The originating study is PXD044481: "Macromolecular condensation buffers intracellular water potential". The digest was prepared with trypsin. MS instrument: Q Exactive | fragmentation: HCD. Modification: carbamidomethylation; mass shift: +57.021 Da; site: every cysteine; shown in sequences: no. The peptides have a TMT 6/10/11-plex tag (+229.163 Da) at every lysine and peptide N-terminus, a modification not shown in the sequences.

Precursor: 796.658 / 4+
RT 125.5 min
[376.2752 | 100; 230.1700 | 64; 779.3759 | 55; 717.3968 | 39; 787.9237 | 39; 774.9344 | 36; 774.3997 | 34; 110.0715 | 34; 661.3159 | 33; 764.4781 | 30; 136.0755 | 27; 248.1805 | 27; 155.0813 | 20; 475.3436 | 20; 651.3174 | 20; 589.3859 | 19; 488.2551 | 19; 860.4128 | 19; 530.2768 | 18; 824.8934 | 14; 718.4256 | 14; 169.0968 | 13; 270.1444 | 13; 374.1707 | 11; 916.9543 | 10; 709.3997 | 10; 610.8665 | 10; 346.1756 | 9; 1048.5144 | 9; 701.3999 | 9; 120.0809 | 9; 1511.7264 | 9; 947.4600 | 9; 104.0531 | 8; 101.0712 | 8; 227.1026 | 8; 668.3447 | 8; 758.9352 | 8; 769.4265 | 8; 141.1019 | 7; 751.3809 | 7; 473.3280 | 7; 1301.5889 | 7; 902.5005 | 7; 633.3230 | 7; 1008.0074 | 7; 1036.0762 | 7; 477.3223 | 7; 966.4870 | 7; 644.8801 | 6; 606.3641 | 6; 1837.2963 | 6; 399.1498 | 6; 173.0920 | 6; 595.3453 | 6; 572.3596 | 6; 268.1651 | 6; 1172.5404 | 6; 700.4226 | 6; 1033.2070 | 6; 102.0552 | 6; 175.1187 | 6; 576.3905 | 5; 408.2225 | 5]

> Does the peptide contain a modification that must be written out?
Affirmative: oxidation on M21.

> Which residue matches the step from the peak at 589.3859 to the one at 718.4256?
Gap of 129.0397 observed, consistent with residue mass 129.0426 for glutamate (E).

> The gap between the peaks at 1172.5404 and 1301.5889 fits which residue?
The match is glutamate (E): gap 129.0485, residue mass 129.0426.

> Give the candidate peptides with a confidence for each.
DGQMLPGEDEPLHALVTANTM[+15.9949]ENVK 0.99

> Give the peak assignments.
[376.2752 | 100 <y1>; 230.1700 | 64 <tag ion>; 779.3759 | 55 <unassigned>; 717.3968 | 39 <unassigned>; 787.9237 | 39 <unassigned>; 774.9344 | 36 <unassigned>; 774.3997 | 34 <b5>; 110.0715 | 34 <imm H>; 661.3159 | 33 <b4>; 764.4781 | 30 <unassigned>; 136.0755 | 27 <unassigned>; 248.1805 | 27 <unassigned>; 155.0813 | 20 <unassigned>; 475.3436 | 20 <y2>; 651.3174 | 20 <unassigned>; 589.3859 | 19 <y3>; 488.2551 | 19 <unassigned>; 860.4128 | 19 <b14 2+>; 530.2768 | 18 <b3>; 824.8934 | 14 <b13 2+>; 718.4256 | 14 <y4>; 169.0968 | 13 <unassigned>; 270.1444 | 13 <unassigned>; 374.1707 | 11 <unassigned>; 916.9543 | 10 <b15 2+>; 709.3997 | 10 <unassigned>; 610.8665 | 10 <unassigned>; 346.1756 | 9 <unassigned>; 1048.5144 | 9 <unassigned>; 701.3999 | 9 <y4-NH3>; 120.0809 | 9 <unassigned>; 1511.7264 | 9 <b12>; 947.4600 | 9 <unassigned>; 104.0531 | 8 <imm M>; 101.0712 | 8 <imm Q>; 227.1026 | 8 <unassigned>; 668.3447 | 8 <unassigned>; 758.9352 | 8 <unassigned>; 769.4265 | 8 <unassigned>; 141.1019 | 7 <unassigned>; 751.3809 | 7 <unassigned>; 473.3280 | 7 <unassigned>; 1301.5889 | 7 <b10>; 902.5005 | 7 <unassigned>; 633.3230 | 7 <a4>; 1008.0074 | 7 <b17-H2O 2+>; 1036.0762 | 7 <unassigned>; 477.3223 | 7 <unassigned>; 966.4870 | 7 <b16 2+>; 644.8801 | 6 <unassigned>; 606.3641 | 6 <unassigned>; 1837.2963 | 6 <unassigned>; 399.1498 | 6 <internal PGED>; 173.0920 | 6 <unassigned>; 595.3453 | 6 <unassigned>; 572.3596 | 6 <y3-NH3>; 268.1651 | 6 <internal LPG>; 1172.5404 | 6 <b9>; 700.4226 | 6 <y4-H2O>; 1033.2070 | 6 <unassigned>; 102.0552 | 6 <imm E>; 175.1187 | 6 <unassigned>; 576.3905 | 5 <unassigned>; 408.2225 | 5 <unassigned>]